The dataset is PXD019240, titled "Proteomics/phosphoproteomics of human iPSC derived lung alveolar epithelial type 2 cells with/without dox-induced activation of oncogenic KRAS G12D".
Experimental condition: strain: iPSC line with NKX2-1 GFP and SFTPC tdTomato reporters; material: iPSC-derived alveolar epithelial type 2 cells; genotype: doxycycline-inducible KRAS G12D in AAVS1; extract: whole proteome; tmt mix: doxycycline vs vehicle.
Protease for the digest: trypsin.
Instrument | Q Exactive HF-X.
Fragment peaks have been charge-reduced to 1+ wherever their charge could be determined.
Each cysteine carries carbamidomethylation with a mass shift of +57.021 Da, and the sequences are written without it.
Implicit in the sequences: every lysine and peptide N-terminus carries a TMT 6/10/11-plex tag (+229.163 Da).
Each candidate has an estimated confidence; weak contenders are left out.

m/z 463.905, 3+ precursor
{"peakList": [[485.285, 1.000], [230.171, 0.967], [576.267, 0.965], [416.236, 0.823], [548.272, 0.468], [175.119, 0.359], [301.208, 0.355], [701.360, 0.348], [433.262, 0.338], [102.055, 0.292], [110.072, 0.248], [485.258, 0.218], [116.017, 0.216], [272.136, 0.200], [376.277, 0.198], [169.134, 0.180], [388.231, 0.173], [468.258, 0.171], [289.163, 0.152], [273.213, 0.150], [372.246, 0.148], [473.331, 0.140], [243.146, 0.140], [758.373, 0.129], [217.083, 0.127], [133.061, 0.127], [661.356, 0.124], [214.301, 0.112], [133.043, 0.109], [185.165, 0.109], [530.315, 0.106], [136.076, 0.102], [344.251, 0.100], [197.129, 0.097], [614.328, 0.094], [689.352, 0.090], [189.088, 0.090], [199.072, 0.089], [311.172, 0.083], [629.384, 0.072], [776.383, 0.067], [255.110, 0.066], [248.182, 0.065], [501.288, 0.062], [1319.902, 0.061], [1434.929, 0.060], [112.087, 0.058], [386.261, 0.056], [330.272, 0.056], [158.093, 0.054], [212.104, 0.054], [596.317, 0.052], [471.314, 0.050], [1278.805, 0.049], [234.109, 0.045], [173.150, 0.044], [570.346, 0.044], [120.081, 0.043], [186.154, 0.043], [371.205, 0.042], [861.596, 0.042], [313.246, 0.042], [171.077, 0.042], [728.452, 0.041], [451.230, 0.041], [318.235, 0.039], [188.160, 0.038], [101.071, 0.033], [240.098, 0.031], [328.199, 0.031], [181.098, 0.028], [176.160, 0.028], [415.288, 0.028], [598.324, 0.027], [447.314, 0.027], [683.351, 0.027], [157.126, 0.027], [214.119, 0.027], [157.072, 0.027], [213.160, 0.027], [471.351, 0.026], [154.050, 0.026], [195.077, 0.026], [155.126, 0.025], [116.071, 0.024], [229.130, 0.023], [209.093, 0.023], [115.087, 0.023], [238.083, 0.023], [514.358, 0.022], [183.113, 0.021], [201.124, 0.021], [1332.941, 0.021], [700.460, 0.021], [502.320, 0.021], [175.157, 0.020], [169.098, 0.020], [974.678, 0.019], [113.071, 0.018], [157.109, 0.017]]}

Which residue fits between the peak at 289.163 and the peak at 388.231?
The observed gap, 99.068, agrees with the residue mass of valine (V), 99.068.

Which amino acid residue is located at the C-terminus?
Arginine, i.e. R.

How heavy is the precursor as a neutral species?
Take the m/z, subtract 1.00728, multiply what remains by 3, and you get 1388.693 Da.

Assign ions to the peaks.
E immonium (102.06); R-NH3 immonium (112.09); C(cam) immonium (133.04); y1-H2O (157.11); y1-NH3 (158.09); internal PV-CO (169.13); y1 (175.12); internal IS-H2O (183.11); internal SE-CO (189.09); internal PV (197.13); internal SE-H2O (199.07); internal IS (201.12); internal VN (214.12); internal SE (217.08); cleaved tag (230.17); y4++ (243.15); y2-NH3 (272.14); a1 (273.21); y2 (289.16); b1 (301.21); internal PVN (311.17); y3-NH3 (371.21); y3 (388.23); b2 (416.24); y4-NH3 (468.26); y4 (485.29); a3 (548.27); b3 (576.27); y5-H2O (596.32); y5 (614.33); a4 (661.36); y6-H2O (683.35); b4 (689.35); y6 (701.36); b5-H2O (758.37); b5 (776.38)

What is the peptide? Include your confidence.
ADCISEPVNR (almost certain)

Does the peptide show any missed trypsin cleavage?
No missed sites.